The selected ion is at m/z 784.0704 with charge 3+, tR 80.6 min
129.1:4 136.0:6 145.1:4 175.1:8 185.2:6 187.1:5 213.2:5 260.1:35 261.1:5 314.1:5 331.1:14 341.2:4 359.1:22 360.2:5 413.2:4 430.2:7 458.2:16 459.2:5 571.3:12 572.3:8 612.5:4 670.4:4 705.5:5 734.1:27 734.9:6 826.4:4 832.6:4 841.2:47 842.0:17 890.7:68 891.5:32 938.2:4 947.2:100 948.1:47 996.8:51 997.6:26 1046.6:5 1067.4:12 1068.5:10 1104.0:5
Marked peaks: 175.1 y1+ +R, 826.4 y7+, 1067.4 y10+ +PGS, 612.5 y11++ +R, 705.5 y12++ +W, 734.1 y13++ +G, 841.2 y15++ +LT, 890.7 y16++ +V, 947.2 y17++ +I, 996.8 y18++ +V, 145.1 b2+ +SG, 260.1 b3+ +D, 359.1 b4+ +V, 458.2 b5+ +V, 571.3 b6+ +I, 670.4 b7+ +V, 341.2 b4-H2O+, 331.1 a4+, 430.2 a5+, 360.2 b4+ isotope, 459.2 b5+ isotope
Peptide matches:
1. SGDVVIVLTGWRPGSGFTNTMR 0.99
Modified residues: none; Matched intensity: 69%; Backbone bonds with an ion: 12 of 21; Precursor neutral mass: 2349.189 Da; Residues whose order the peaks leave open: S1-G2, L8-T9, P13-S15, G16-M21

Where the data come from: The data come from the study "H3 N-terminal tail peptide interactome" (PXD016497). Taxon: Xenopus laevis. Sample details: material: egg extract; extract: biotinylated H3.3 N-terminal tail peptide pull-down, streptavidin beads. Proteolytic enzyme: trypsin. The fragmentation method was HCD, and the measurements were made on Orbitrap Fusion. Fragment m/z values are accurate only to about 0.5.